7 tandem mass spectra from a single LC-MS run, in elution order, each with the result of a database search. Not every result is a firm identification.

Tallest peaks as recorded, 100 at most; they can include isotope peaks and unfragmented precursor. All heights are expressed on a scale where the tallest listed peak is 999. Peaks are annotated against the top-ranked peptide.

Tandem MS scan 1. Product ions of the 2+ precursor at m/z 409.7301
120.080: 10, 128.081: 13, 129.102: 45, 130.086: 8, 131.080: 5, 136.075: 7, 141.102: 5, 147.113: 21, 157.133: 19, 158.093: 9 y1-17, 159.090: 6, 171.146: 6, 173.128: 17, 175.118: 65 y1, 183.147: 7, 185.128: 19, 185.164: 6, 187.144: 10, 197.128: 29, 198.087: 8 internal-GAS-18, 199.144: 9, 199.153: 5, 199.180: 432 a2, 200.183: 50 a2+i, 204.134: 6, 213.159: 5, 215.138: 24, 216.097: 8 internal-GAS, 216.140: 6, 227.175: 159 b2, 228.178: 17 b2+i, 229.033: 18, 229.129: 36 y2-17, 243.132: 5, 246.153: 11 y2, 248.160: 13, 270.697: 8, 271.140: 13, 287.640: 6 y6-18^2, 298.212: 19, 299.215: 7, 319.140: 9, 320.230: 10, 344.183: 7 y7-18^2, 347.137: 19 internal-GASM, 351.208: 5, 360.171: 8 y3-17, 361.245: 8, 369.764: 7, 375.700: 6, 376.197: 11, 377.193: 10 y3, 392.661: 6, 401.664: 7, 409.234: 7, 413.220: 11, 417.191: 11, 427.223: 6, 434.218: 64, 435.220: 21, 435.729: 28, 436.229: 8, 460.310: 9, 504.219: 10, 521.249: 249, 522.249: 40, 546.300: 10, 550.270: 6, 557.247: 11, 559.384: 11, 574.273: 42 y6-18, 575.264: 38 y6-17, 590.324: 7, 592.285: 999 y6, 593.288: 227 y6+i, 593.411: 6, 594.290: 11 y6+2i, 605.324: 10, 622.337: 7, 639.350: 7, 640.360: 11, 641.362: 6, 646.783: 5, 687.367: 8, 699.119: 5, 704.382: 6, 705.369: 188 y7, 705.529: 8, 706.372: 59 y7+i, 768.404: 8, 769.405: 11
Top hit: LLGASMAR - low; LLAGSMAR - very low
These differ by one swap of neighbours.
Observed mass: 817.446 Da

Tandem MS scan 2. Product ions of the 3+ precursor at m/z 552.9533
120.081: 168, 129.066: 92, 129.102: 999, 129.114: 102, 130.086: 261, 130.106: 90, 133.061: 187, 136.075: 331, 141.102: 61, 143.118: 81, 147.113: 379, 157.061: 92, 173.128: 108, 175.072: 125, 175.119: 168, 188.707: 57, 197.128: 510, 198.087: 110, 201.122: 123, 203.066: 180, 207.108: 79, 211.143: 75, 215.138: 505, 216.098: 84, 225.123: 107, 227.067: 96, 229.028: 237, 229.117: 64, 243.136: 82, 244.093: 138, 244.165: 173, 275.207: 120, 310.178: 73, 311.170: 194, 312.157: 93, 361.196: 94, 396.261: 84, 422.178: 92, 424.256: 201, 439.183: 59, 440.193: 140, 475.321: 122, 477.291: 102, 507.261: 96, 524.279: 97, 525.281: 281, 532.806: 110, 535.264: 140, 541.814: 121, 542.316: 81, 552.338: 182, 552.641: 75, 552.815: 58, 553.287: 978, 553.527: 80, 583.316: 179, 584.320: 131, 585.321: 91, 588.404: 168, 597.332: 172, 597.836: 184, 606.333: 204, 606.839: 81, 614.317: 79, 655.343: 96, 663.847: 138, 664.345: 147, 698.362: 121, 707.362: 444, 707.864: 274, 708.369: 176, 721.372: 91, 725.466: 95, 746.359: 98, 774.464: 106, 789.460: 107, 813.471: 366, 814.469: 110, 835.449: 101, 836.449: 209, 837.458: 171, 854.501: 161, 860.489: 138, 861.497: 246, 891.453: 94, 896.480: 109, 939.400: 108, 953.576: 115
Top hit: unidentified
Observed mass: 1655.838 Da

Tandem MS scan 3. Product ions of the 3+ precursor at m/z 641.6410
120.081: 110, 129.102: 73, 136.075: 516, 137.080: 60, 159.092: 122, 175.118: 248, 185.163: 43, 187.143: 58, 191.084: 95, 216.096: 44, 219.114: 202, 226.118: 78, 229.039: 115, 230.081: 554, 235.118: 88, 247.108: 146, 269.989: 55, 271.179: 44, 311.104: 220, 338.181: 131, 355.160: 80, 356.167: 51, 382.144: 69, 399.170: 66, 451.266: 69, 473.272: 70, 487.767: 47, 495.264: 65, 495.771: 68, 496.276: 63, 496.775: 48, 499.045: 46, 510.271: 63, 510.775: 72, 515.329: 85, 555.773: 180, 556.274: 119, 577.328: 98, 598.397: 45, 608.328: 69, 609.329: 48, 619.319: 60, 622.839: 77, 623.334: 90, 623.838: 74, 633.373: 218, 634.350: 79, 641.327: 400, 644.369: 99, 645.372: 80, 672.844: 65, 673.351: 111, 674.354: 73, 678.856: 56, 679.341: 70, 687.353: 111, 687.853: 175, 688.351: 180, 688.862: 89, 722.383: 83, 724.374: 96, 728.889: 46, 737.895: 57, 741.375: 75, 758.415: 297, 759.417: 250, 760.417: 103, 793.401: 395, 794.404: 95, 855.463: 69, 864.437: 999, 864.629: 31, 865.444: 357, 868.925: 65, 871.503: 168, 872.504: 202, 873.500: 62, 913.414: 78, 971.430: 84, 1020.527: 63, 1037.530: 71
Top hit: unknown
Observed mass: 1921.901 Da

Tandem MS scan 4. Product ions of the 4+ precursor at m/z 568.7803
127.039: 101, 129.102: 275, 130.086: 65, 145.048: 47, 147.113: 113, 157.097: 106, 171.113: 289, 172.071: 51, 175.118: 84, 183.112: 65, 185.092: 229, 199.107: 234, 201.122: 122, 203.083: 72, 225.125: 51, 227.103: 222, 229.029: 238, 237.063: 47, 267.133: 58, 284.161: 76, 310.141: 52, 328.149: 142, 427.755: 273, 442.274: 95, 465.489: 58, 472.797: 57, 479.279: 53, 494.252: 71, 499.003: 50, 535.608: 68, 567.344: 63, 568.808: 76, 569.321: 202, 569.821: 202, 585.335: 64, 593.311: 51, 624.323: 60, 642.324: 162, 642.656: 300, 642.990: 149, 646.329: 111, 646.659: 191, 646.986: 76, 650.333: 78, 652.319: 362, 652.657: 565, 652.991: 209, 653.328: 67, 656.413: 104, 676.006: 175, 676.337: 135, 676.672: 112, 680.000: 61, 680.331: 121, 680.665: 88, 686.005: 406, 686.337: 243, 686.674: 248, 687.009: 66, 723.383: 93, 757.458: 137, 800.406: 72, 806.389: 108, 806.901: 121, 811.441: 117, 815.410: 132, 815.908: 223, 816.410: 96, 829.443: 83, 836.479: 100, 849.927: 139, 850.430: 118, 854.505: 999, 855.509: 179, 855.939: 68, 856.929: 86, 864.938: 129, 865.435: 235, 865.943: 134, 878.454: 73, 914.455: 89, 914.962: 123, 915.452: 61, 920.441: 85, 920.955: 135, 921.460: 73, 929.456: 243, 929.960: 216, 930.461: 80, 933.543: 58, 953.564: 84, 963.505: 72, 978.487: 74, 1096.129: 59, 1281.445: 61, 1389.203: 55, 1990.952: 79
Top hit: not identified
Observed mass: 2271.092 Da

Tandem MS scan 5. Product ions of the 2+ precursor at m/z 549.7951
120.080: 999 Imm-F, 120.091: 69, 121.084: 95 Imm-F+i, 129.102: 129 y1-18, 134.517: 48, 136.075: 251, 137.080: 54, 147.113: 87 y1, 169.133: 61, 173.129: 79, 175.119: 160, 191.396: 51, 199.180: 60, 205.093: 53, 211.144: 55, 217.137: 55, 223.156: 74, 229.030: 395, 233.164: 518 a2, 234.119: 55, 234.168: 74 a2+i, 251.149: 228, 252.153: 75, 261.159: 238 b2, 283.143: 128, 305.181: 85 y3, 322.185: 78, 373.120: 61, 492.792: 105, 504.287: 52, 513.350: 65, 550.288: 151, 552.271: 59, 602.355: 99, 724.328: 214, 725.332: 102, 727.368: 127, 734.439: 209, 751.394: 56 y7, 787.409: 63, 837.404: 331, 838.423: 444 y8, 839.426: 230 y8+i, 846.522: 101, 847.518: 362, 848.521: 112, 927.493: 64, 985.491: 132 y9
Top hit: LFSEGLFSAK - fairly high
PTMs: none
Matched intensity: 42%
Cleavages seen: 5 of 9
Species: Homo sapiens
Observed mass: 1097.576 Da

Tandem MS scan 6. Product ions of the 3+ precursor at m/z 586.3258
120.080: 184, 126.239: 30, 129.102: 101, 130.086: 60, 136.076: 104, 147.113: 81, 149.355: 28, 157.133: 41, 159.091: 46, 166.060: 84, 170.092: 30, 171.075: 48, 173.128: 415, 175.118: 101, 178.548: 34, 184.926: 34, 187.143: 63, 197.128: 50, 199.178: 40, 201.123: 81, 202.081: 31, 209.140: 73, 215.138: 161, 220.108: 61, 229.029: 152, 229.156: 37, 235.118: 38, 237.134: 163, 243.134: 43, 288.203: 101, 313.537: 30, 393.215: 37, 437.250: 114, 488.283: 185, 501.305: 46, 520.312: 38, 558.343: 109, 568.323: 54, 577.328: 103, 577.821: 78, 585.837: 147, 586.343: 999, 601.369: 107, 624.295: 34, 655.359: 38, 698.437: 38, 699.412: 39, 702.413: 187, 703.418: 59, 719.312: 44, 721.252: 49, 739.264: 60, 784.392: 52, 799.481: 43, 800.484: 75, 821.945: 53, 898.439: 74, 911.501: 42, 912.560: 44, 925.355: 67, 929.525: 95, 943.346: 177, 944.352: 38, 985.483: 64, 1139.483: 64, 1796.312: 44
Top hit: no confident match
Observed mass: 1755.956 Da

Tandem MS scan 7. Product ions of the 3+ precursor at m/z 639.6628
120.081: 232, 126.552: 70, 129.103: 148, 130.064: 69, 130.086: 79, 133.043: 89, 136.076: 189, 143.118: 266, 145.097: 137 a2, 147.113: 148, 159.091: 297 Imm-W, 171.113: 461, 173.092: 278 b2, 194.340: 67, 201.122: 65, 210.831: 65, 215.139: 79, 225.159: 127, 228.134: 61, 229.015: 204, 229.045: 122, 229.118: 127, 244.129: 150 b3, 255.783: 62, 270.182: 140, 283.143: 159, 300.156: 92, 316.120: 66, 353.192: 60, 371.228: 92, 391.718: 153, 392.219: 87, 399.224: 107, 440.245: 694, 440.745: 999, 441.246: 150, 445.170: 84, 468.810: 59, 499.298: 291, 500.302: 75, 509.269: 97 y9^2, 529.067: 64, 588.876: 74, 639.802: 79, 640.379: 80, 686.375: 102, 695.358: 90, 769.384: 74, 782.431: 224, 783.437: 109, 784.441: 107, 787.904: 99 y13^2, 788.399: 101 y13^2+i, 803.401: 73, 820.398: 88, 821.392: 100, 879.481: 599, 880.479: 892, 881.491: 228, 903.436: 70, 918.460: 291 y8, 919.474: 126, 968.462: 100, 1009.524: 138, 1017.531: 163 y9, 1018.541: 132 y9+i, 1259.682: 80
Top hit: TAAVWEEIVGESNDKLR - medium
Observed mass: 1915.967 Da
Apparently also in the isolation window: VAVEPPWPLNR (2+), giving 171.113 is b2, 270.182 is b3, 399.224 is b4, 499.298 is y4, 782.431 is y6, 879.481 is y7

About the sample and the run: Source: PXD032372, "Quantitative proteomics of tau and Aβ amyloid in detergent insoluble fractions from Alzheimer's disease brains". The sample analysed here came from Homo sapiens. Proteins were proteolysed with trypsin. The measurements used Orbitrap Eclipse as the mass spectrometer and HCD for fragmentation.